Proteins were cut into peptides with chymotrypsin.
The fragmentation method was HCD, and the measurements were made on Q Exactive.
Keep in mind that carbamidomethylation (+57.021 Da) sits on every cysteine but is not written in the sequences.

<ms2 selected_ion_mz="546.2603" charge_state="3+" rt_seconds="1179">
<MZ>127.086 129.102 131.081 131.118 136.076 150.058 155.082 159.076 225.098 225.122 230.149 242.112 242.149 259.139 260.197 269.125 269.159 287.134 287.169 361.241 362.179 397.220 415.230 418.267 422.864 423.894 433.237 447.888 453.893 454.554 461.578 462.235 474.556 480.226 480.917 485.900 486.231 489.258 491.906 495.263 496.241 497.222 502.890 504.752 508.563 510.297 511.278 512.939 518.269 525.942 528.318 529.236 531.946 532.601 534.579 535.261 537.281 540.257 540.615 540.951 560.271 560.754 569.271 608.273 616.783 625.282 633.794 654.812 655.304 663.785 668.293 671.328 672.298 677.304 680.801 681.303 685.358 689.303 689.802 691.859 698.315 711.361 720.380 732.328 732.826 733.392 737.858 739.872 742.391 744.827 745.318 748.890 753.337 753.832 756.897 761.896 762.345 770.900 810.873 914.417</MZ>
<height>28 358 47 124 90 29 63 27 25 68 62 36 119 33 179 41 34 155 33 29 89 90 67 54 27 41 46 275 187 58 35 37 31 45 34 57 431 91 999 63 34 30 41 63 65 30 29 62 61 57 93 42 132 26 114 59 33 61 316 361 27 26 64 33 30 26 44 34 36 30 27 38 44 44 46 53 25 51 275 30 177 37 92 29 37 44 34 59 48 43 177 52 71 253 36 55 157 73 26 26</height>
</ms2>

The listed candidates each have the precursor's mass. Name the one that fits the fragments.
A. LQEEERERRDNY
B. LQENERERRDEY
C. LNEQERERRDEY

Option A: LQEEERERRDNY. Count of matched b and y ions: 9 for A, 4 for B and 1 for C.

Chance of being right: 0.99
Fragment annotation: 689.802 [y10-NH3²⁺], 753.832 [y11-NH3²⁺], 698.315 [y10²⁺], 762.345 [y11²⁺], 242.149 [b2], 136.076 [immonium Y], 362.179 [y5²⁺], 753.337 [y11-H2O²⁺], 225.122 [b2-NH3], 508.563 [y11³⁺], 569.271 [y8²⁺], 504.752 [y7²⁺], 540.257 [precursor-H2O³⁺], 689.303 [y10-H2O²⁺], 633.794 [y9²⁺], 671.328 [b10²⁺], 496.241 [y7-NH3²⁺], 422.864 [y9³⁺], 560.271 [y8-H2O²⁺], 560.754 [y8-NH3²⁺], 914.417 [b7], 625.282 [y9-NH3²⁺]